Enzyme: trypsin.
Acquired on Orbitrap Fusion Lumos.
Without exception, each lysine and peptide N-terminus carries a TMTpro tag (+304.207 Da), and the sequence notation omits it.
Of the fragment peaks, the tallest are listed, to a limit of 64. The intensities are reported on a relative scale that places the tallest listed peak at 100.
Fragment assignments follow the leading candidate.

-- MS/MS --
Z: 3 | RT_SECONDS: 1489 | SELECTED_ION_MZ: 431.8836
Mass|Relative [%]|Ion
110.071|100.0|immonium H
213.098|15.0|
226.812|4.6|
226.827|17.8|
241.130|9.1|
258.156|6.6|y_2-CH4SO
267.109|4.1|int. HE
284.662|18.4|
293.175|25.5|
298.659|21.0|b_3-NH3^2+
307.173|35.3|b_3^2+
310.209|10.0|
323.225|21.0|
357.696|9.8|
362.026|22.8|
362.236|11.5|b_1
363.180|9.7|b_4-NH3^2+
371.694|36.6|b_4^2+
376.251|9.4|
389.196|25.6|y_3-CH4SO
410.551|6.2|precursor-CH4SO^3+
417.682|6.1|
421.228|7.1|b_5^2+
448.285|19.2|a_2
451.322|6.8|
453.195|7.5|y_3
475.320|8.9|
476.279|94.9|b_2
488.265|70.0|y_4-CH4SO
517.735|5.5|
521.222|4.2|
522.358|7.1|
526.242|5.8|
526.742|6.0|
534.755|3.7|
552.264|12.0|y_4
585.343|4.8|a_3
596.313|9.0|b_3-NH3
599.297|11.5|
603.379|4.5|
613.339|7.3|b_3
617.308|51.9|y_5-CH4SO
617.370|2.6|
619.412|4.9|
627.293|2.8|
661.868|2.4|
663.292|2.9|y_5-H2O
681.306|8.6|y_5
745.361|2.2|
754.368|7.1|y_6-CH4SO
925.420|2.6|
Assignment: GNHEVMM[Oxidation]R
Confidence: 0.60
Close rivals: GNHEVM[Oxidation]MR, 0.35
Same sequence; the site is what is uncertain.